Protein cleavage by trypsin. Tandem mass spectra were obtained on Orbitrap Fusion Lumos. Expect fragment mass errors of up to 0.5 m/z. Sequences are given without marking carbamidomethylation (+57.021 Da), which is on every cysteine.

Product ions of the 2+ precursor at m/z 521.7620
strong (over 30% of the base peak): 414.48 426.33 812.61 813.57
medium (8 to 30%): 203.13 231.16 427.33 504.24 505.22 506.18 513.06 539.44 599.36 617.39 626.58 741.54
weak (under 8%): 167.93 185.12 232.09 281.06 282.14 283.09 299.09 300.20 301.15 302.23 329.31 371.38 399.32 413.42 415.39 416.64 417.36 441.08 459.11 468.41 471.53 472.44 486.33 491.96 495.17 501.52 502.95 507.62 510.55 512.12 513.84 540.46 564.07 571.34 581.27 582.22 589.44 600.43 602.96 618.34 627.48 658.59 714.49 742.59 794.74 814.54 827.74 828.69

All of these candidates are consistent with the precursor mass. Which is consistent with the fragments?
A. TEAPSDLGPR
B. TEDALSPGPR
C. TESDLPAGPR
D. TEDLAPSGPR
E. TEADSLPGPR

Answer E: TEADSLPGPR. Matched b and y ion counts: 10 for A, 10 for B, 5 for C, 9 for D and 14 for E.

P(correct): 99%
Interpreted peaks: 329.31: y3, 426.33: y4, 539.44: y5, 626.58: y6, 741.54: y7, 812.61: y8, 231.16: b2, 302.23: b3, 417.36: b4, 504.24: b5, 617.39: b6, 599.36: b6-H2O, 203.13: a2, 513.06: parent-H2O²⁺, 427.33: y4+i, 540.46: y5+i, 600.43: b6-H2O+i, 618.34: b6+i, 742.59: y7+i, 813.57: y8+i